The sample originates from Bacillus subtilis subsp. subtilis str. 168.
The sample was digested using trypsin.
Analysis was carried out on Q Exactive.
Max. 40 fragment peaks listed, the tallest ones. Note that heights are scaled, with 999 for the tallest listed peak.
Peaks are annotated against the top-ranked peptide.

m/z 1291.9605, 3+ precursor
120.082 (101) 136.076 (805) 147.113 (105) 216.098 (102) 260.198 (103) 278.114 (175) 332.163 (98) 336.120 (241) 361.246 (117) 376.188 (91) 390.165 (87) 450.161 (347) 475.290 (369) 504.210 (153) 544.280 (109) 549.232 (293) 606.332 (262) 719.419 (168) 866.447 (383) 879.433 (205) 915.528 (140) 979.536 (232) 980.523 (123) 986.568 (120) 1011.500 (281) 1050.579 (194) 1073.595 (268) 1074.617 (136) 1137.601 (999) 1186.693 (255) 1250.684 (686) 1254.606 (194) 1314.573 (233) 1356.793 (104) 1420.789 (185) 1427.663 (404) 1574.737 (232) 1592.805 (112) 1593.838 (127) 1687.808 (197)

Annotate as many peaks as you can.
y1 147.113 | y2 260.198 | y3 361.246 | y4 475.290 | y5 606.332 | y6 719.419 | y7 866.447 | y8 979.536 | y9 1050.579 | y10 1137.601 | y11 1250.684 | y13 1420.789 | b3 336.120 | b4 450.161 | b5 549.232 | b13 1314.573 | b14 1427.663 | b15 1574.737 | b16 1687.808 | y9-CH4SO 986.568 | y11-CH4SO 1186.693 | y13-CH4SO 1356.793 | int(QS) 216.098 | int(YN) 278.114 | int(AIM(ox)) 332.163 | int(FLD) 376.188 | imm. F 120.082 | imm. Y 136.076

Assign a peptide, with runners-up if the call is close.
DGYNVGGEQSGHLIFLDYNTTGDGLLSAIM(ox)LMNTLK - high, 99%